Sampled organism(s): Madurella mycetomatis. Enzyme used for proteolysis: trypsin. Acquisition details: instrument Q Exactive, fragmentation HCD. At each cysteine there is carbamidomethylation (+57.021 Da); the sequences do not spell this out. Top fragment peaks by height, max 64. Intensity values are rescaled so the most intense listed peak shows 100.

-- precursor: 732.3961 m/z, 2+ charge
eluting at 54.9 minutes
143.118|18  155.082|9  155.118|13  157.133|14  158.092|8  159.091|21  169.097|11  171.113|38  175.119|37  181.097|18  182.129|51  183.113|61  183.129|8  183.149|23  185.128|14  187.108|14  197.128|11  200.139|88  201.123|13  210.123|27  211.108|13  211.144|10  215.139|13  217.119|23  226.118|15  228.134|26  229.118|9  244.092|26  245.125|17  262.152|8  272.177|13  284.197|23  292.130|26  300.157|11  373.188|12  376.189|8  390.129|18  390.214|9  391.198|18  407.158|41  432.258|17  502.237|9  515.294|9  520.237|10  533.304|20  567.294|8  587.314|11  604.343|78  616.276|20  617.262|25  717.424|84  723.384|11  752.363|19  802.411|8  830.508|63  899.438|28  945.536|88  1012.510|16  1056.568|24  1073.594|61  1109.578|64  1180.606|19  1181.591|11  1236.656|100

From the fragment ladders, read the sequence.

Precursor record: m/z 732.3961 | charge 2+ | neutral mass 1462.778 Da.

With water plus a proton (19.018) as the starting point, the y ladder from the C-terminus reads:
y1 175.119: +156.101 = R
y2 262.152: +87.033 = S
y4 432.258: +170.106 = possibly A + V, or G + L/I (order not shown)
y5 533.304: +101.046 = T
y6 604.343: +71.039 = A
y7 717.424: +113.081 = L/I
y8 830.508: +113.084 = L/I
y9 945.536: +115.028 = D
y10 1073.594: +128.058 = Q
y11 1236.656: +163.062 = Y
Last y ion to whole peptide (MH+): 227.13 = possibly A + R, or L/I + N, or Q + V (order not shown)

Start at 1.007 (a proton) and follow the b series from the N-terminus:
b2 228.134: +227.127 = possibly A + R, or L/I + N, or Q + V (order not shown)
b3 391.198: +163.064 = Y

That gives [227.127 Da]YQDLLAT[170.106 Da]SR; these steps do not settle the rest. Any L could be I.

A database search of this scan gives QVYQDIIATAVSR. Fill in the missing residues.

The gap of 227.127 is QV, calculated 227.127.
The gap of 170.106 is AV, calculated 170.106.
Calculated mass 1462.778 Da; observed 1462.778 Da.

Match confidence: very strong, 99%
Fragment assignments: 143.118 AV-CO internal, 157.133 IA-CO internal, 158.092 y(1)-NH3, 169.097 VS-H2O internal, 171.113 AV internal, 175.119 y(1), 185.128 IA internal, 187.108 VS internal, 200.139 a(2), 201.123 DI-CO internal, 210.123 b(2)-H2O, 211.108 b(2)-NH3, 228.134 b(2), 229.118 DI internal, 244.092 QD internal, 245.125 y(2)-NH3, 262.152 y(2), 292.130 YQ internal, 373.188 b(3)-H2O, 391.198 b(3), 407.158 YQD internal, 432.258 y(4), 515.294 y(5)-H2O, 520.237 YQDI internal, 533.304 y(5), 587.314 y(6)-NH3, 604.343 y(6), 616.276 b(5)-H2O, 617.262 b(5)-NH3, 717.424 y(7), 723.384 precursor-H2O^2, 830.508 y(8), 945.536 y(9), 1056.568 y(10)-NH3, 1073.594 y(10), 1236.656 y(11)